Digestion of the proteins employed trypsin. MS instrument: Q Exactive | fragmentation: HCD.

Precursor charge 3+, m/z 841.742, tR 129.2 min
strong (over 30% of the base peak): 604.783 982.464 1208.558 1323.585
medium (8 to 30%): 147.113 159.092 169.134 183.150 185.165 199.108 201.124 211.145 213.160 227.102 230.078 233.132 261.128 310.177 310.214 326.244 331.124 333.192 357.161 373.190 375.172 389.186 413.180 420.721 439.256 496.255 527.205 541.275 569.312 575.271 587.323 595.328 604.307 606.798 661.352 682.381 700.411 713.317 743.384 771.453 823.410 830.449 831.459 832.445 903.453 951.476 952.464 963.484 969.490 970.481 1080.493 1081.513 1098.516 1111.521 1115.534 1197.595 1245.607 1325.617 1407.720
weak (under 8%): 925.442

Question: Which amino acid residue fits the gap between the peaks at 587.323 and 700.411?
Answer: The spacing of 113.088 matches leucine or isoleucine (L/I), whose residue mass is 113.084.

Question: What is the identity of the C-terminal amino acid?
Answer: Lysine, i.e. K.

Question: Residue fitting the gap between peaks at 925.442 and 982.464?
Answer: Gap 57.022: glycine (G), residue mass 57.021.

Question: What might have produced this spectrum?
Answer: LVC(+57.02)LTLATDNVDPEGNESVWYK, probability 99%

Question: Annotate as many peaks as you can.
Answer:
y1+	147.113
immonium W	159.092
a2+	185.165
int. PE-CO	199.108
b2+	213.160
int. PE	227.102
int. DN	230.078
y2+	310.177
int. TDN	331.124
int. C(+57.02)LT-H2O	357.161
b3+	373.190
int. C(+57.02)LT	375.172
y3+	496.255
b5-H2O+	569.312
b5+	587.323
y4+	595.328
y10++	604.783
b6+	700.411
b7+	771.453
y7+	925.442
y8+	982.464
y10+	1208.558
y11+	1323.585
Likely co-fragmented peptide: M(+15.99)LQWKPWEPLVEEPPANQWK (3+, m/z 841.43): b2+ 261.128, y2+ 333.192, b3+ 389.186, y6+ 743.384, y9+ 1098.516, b8+ 1115.534, y10+ 1197.595, y12+ 1407.720